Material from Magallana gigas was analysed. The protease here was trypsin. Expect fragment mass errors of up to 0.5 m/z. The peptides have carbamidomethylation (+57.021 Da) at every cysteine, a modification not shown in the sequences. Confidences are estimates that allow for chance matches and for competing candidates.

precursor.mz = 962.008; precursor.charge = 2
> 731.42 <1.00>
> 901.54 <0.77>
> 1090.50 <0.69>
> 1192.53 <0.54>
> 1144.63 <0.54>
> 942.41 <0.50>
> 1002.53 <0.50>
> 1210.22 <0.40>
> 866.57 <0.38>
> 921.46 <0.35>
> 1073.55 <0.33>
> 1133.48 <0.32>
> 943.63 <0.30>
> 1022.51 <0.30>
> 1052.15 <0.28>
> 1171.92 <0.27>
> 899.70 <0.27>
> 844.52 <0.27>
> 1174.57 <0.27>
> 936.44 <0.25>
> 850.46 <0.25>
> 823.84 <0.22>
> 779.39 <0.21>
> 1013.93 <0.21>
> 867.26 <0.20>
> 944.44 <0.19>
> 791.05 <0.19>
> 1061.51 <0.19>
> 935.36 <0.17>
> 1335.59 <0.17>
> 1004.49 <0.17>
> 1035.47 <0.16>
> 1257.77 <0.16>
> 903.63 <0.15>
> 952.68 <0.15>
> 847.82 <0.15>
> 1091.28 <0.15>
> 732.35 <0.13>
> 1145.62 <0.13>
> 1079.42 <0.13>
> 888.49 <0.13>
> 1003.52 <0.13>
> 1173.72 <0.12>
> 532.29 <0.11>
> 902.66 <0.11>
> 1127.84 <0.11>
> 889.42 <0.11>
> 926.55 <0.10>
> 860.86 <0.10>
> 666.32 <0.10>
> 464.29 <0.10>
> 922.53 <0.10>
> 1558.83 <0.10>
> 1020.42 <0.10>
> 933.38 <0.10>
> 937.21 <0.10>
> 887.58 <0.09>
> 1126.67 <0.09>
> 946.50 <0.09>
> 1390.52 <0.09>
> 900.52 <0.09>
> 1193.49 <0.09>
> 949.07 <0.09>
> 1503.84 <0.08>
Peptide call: YAICSAIAATGIPAVVMSK
Estimated probability: 0.99
Close rivals: none
Modifications: only the fixed ones
Elemental formula: C85H143N21O25S2
Bonds covered: 9 of 18
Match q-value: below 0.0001
Neutral mass: 1922.001 Da
Fragment assignments:
y_7	731.42
y_9	901.54
b_12	1192.53
y_12	1144.63
y_10	1002.53
b_9	921.46
y_11	1073.55
b_10	1022.51
y_8	844.52
b_12-18	1174.57
b_8	850.46
b_7	779.39
b_11-18	1061.51
b_10-18	1004.49
y_13	1257.77
y_7+i	732.35
y_12+i	1145.62
b_11	1079.42
y_10+i	1003.52
y_9+i	902.66
b_6	666.32
y_4	464.29
b_9+i	922.53
b_16	1558.83
y_12-18	1126.67
b_12+i	1193.49